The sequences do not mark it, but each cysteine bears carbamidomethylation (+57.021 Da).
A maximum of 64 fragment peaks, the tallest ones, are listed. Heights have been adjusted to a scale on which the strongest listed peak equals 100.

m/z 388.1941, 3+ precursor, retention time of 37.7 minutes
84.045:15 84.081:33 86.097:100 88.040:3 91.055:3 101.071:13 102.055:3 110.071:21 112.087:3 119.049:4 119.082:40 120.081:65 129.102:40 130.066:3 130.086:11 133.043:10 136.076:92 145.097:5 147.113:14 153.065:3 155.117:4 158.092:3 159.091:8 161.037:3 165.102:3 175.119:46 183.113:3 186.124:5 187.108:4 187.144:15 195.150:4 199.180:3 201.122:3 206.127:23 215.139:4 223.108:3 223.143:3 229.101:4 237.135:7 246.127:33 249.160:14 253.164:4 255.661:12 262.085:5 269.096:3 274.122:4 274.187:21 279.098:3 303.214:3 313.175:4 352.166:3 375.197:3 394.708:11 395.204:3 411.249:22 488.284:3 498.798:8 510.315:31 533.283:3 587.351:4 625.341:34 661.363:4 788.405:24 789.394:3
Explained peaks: y1 +R 175.119, y2 +V 274.187, y3 +H 411.249, y3^2+ 206.127, y4 +V 510.315, y4^2+ 255.661, y5 +D 625.341, y5^2+ 313.175, y6 +Y 788.405, y6^2+ 394.708, b2 +TC 262.085, y1-NH3 158.092, int. VH 237.135, int. CL-CO 246.127, int. CL 274.122, int. YD 279.098, Imm-L/I 86.097, Imm-D 88.040, Imm-H 110.071, Imm-R-NH3 112.087, Imm-C(cam) 133.043, Imm-Y 136.076
Best candidate: TCLYDVHVR
Match confidence: 99%
Alternative assignments: none found
Theoretical neutral mass: 1161.5601 Da
Mass error: +0.3 ppm
Matched intensity: 57%
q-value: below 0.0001
Protein match: Aminomethyltransferase (DPMN_118323, A0A9D4JLT0)
Location: 30-38
Neutral mass: 1161.560 Da

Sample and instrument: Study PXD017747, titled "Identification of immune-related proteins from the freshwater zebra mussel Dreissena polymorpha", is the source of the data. The specimen is from Dreissena polymorpha. Protease: trypsin. Instrument used: Q Exactive HF.